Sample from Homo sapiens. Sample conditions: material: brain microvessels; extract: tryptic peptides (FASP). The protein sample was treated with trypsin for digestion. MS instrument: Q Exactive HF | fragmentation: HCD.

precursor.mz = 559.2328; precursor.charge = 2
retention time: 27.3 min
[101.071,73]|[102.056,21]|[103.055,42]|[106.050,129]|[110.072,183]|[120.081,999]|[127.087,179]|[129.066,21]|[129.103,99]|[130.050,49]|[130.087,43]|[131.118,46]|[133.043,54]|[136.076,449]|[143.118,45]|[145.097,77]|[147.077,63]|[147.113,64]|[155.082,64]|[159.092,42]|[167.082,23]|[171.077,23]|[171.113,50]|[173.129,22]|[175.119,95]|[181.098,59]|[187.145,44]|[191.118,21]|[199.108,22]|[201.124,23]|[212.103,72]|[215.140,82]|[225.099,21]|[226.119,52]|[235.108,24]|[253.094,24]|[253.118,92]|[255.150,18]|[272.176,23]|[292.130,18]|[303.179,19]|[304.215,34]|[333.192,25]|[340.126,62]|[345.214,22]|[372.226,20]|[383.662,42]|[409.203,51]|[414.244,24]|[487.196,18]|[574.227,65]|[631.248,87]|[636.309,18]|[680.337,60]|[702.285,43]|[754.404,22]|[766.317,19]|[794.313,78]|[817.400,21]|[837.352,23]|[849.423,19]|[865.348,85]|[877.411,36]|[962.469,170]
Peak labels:
120.081	immonium F
136.076	immonium Y
110.072	immonium H
106.050	y1
253.118	y2
631.248	b5
865.348	b7
794.313	b6
101.071	immonium Q
340.126	int(SHD)
253.094	int(HD)
235.108	y2-H2O
837.352	a7
225.099	int(SH)
766.317	a6
487.196	int(HDYA)
292.130	b2
Rank 1: YQSHDYAFS
Posterior probability: 60%
Neutral mass: 1116.451 Da